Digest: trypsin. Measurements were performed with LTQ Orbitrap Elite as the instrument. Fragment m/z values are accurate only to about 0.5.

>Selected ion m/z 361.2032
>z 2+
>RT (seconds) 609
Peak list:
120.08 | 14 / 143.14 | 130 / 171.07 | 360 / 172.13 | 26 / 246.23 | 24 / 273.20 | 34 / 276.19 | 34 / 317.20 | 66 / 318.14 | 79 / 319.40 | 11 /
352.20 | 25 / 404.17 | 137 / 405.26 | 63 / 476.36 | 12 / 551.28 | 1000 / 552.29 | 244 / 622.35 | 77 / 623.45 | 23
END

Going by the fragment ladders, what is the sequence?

Precursor m/z = 361.2032, charge = 2+, neutral mass = 720.392 Da.

y series | from C-terminus | start H2O + H+ (19.018):
y2 246.23: +227.21 = a mass that would fit A + R, or K/Q + V, or L/I + N
y3 317.20: +70.97 = A
y4 404.17: +86.97 = S
y5 551.28: +147.11 = F
y6 622.35: +71.07 = A
Intact peptide (MH+) less the final y ion: 99.05 = V

b-ion ladder, read starting at the N-terminus, from a single proton (1.007):
b2 171.07: +170.06 = a mass that would fit A + V, or G + L/I
b3 318.14: +147.07 = F
b4 405.26: +87.12 = S
b5 476.36: +71.10 = A
Between the last b ion and the whole peptide (MH+ - H2O): 227.03 = a mass that would fit A + R, or K/Q + V, or L/I + N

So far the sequence reads VAFSA[227.21], with masses in place of the unread parts.

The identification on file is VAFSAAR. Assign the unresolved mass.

AR accounts for the 227.21 gap (calc. 227.138).
Its calculated mass is 720.392 Da, and the precursor gives 720.392.

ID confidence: confident
Peaks accounted for: y5 551.28; b2 171.07; y5 13C 552.29; y4 404.17; a2 143.14; b3 318.14; y6 622.35; y3 317.20; b4 405.26; y5^2 276.19; precursor-H2O^2 352.20; y2 246.23; y6 13C 623.45; imm. F 120.08; b5 476.36